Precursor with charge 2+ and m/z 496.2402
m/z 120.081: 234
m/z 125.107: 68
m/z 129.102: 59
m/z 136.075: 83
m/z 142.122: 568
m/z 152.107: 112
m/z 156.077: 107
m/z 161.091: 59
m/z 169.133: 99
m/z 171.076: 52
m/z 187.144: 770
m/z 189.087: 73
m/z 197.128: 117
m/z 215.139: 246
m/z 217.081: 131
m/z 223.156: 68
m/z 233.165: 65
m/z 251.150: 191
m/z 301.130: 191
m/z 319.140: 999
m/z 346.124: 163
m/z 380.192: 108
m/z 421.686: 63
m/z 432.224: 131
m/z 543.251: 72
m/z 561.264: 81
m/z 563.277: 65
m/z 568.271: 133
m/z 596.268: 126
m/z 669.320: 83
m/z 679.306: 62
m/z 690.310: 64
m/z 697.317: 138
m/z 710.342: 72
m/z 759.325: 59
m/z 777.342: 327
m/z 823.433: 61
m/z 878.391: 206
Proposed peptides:
  ITSEELHY - 99%
Monoisotopic mass: 990.4658 Da
Precursor mass error: +0.0 ppm
Cleavages seen: 6 of 7
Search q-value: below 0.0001
From protein: Cytochrome b-c1 complex subunit 2, mitochondrial (Uqcrc2, Q9DB77)
Protein's organism: Mus musculus
Termini: one end was not made by the enzyme
Assigned peaks:
ion	m/z
immonium Y	136.075
internal-TS-28	161.091
internal-TS-18	171.076
a2	187.144
internal-TS	189.087
b2-18	197.128
b2	215.139
internal-SE	217.081
internal-LH-28	223.156
internal-LH	251.150
y2-18	301.130
y2	319.140
internal-SEE	346.124
internal-ELH	380.192
y3	432.224
y4-18	543.251
y4	561.264
y5	690.310
y6-18	759.325
y6	777.342
y7	878.391

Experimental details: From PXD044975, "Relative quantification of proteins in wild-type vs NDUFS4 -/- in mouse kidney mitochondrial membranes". organism=Mus musculus. Kidney mitochondrial membranes (20 µg) digested with trypsin in 0.5% deoxycholate for 48 h; deoxycholate removed by ethyl acetate extraction; nano C18 reverse-phase LC, 84 min gradient; Q Exactive Plus, HCD top-10 DDA, label-free. The sample: material: kidney mitochondrial membranes; genotype: wild type; health: healthy; time: age 4-5 weeks. The protease used was trypsin. These are HCD spectra.